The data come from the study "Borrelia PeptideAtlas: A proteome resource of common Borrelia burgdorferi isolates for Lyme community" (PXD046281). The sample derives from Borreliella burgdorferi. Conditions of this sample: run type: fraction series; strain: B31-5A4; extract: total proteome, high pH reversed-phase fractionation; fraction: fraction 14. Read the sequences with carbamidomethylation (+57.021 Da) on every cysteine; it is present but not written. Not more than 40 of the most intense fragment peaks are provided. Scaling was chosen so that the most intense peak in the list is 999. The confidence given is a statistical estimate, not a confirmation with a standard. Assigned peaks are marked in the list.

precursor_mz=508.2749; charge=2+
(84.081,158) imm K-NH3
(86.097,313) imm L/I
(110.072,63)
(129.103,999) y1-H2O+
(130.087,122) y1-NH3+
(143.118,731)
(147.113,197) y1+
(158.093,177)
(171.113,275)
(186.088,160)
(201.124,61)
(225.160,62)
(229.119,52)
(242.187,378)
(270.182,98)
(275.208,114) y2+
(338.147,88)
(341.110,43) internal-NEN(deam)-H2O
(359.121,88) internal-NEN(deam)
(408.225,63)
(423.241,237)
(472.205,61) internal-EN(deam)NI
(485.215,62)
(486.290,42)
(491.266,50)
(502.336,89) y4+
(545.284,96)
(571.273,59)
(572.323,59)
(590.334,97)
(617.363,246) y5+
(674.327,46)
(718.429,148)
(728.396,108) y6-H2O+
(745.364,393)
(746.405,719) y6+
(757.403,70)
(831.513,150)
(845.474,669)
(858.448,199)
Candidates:
#1 (ac)-INEN(deam)NIKK, probability 90%
#2 (ac)-INENN(deam)IKK, probability 5%
Share of listed intensity explained: 42% | Bond coverage: 5 of 7 | Observed mass: 1014.535 Da